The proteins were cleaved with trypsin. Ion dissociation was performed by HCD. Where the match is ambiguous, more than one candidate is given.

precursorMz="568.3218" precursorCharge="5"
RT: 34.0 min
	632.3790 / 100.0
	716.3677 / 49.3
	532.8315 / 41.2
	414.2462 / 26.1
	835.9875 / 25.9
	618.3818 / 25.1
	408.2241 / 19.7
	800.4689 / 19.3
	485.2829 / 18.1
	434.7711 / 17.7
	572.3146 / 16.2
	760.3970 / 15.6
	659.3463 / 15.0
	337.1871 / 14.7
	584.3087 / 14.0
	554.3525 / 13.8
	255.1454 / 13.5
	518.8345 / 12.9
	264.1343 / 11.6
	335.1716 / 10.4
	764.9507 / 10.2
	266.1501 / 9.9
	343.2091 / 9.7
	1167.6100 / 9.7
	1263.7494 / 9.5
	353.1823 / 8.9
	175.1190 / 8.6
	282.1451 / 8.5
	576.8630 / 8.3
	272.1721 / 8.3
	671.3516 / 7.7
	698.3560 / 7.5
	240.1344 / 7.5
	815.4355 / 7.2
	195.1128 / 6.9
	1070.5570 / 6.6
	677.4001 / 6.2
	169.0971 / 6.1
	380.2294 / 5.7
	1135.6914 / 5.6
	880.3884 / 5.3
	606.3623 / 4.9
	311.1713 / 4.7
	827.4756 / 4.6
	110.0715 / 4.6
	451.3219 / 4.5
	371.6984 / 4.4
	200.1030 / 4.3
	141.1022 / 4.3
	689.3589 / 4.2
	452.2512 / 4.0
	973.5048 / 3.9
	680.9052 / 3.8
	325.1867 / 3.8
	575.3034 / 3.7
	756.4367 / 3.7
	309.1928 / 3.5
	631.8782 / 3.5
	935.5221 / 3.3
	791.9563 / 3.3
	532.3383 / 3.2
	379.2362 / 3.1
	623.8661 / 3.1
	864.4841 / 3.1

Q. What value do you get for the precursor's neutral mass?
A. 2836.573 Da, i.e. (m/z − 1.00728) × 5.

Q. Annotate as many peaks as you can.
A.
175.1190  y1 +R
272.1721  y2 +P
343.2091  y3 +A
414.2462  y4 +A
485.2829  y5 +A
572.3146  y6 +S
659.3463  y7 +S
716.3677  y8 +G
815.4355  y9 +V
408.2241  y9++
973.5048  y11 +SA
1070.5570  y12 +P
1167.6100  y13 +P
584.3087  y13++
434.7711  b6++
532.8315  b8++ +PV
1135.6914  b9 +A
1263.7494  b10 +Q
632.3790  b10++
680.9052  b11++ +P
764.9507  b13++ +PA
800.4689  b14++ +A
835.9875  b15++ +A
255.1454  y2-NH3
698.3560  y8-H2O
575.3034  y13-H2O++
623.8661  b10-NH3++
756.4367  b13-NH3++
791.9563  b14-NH3++
827.4756  b15-NH3++
141.1022  AP-CO internal
169.0971  AP internal
195.1128  PP internal
200.1030  AQ internal
240.1344  PAA internal
264.1343  PPS-H2O internal
266.1501  PAP internal
282.1451  PPS internal
311.1713  PAAA internal
337.1871  PPAA internal
353.1823  APPS internal
452.2512  PPSAV internal

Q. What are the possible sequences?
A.
- [+304.2071]-AAPRPAPVAQPPAAAPPSAVGSSAAAPR	confident, 99%

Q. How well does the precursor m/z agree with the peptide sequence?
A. The error is +3.3 ppm, given a calculated m/z of 568.3199.